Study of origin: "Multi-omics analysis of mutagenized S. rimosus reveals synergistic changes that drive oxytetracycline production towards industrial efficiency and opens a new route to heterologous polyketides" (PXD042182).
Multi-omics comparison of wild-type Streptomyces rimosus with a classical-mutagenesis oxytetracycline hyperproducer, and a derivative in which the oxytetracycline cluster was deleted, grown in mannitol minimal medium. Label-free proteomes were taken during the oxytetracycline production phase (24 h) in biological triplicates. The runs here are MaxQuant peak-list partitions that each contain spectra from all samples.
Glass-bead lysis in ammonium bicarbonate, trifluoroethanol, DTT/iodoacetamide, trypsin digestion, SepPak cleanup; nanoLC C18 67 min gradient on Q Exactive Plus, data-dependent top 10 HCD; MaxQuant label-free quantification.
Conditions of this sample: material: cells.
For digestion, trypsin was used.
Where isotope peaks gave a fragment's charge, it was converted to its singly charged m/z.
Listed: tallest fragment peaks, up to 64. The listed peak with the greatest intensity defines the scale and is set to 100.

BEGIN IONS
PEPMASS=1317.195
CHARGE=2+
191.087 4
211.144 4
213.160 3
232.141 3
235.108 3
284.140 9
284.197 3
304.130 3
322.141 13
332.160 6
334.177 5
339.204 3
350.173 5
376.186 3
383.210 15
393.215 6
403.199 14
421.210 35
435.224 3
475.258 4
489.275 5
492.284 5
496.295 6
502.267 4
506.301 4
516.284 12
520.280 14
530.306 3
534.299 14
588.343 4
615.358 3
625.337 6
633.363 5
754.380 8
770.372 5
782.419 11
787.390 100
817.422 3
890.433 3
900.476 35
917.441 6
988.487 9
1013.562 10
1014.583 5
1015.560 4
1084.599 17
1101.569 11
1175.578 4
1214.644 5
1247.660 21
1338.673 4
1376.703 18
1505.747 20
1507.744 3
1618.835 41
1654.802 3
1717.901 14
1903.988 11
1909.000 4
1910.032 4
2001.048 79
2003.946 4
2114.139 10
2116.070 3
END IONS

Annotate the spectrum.
232.14 y2+; 530.31 y6+; 787.39 y8+; 900.48 y9+; 1013.56 y10+; 1084.60 y11+; 1247.66 y12+; 1376.70 y13+; 1505.75 y14+; 1618.84 y15+; 1717.90 y16+; 1903.99 y17+; 2001.05 y18+; 350.17 b3+; 421.21 b4+; 520.28 b5+; 633.36 b6+; 1015.56 b9+; 770.37 y8-NH3+; 332.16 b3-H2O+; 403.20 b4-H2O+; 502.27 b5-H2O+; 615.36 b6-H2O+; 393.22 a4+; 492.28 a5+; 211.14 int LP; 213.16 int VL; 235.11 int YA; 284.14 int PW; 284.20 int AVL; 304.13 int SYA-H2O; 322.14 int SYA; 334.18 int YAV; 383.21 int PWV; 496.30 int VLPW; 625.34 int PWVLE; 754.38 int PWVLEE

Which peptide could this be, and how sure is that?
1) VSYAVLPWVLEEYALLPC[Carbamidomethyl]GGALGR, 99%

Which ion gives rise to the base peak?
The ion y8+ gives the peak at m/z 787.390; it corresponds to the last 8 residues (PCGGALGR), charge 1+.

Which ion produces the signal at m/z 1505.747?
Ion y14+ is the peak at m/z 1505.747: the last 14 residues (EEYALLPCGGALGR), charge 1+.

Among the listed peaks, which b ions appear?
b3, b4, b5, b6 and b9.

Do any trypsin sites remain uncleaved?
No missed sites.